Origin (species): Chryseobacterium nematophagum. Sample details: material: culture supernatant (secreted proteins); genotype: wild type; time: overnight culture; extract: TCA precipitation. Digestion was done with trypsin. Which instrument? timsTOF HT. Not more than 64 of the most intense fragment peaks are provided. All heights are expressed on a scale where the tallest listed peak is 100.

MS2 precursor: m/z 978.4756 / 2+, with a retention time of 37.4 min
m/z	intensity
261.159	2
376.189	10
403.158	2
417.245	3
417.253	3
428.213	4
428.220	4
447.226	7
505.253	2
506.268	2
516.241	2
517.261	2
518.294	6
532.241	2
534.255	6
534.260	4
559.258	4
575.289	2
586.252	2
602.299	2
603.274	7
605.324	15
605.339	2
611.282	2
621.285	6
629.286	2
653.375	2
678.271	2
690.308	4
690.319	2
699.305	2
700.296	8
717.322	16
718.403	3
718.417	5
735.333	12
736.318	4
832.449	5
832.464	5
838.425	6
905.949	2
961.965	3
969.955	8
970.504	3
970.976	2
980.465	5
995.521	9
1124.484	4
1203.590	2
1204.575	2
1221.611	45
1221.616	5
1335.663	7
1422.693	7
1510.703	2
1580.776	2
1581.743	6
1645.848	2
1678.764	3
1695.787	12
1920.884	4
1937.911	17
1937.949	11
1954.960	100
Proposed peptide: FIDASSNPEYNLSTNVGK
Conf.: 0.99
Mods: none
Elemental formula: C85H130N22O31
Calculated mass: 1954.9272 Da
Bond coverage: 12 of 17
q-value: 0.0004
Observed mass: 1954.937 Da
Order not shown by the fragments: F1-I2, P8-E9, N15-K18
Fragment ions:
261.159	2	b2
376.189	10	b3
403.158	2	?
417.245	3	y4
417.253	3	?
428.213	4	?
428.220	4	?
447.226	7	b4
505.253	2	?
506.268	2	?
516.241	2	b5-H2O
517.261	2	?
518.294	6	y5
532.241	2	?
534.255	6	b5
534.260	4	?
559.258	4	?
575.289	2	?
586.252	2	?
602.299	2	y11-H2O^2
603.274	7	b6-H2O
605.324	15	y6
605.339	2	?
611.282	2	?
621.285	6	b6
629.286	2	?
653.375	2	?
678.271	2	?
690.308	4	?
690.319	2	?
699.305	2	?
700.296	8	?
717.322	16	b7-H2O
718.403	3	y7
718.417	5	?
735.333	12	b7
736.318	4	?
832.449	5	y8
832.464	5	?
838.425	6	?
905.949	2	?
961.965	3	?
969.955	8	prec-NH3^2
970.504	3	?
970.976	2	?
980.465	5	?
995.521	9	y9
1124.484	4	b10
1203.590	2	y11-H2O
1204.575	2	y11-NH3
1221.611	45	y11
1221.616	5	?
1335.663	7	y12
1422.693	7	y13
1510.703	2	?
1580.776	2	y15
1581.743	6	?
1645.848	2	?
1678.764	3	y16-NH3
1695.787	12	y16
1920.884	4	?
1937.911	17	?
1937.949	11	?
1954.960	100	?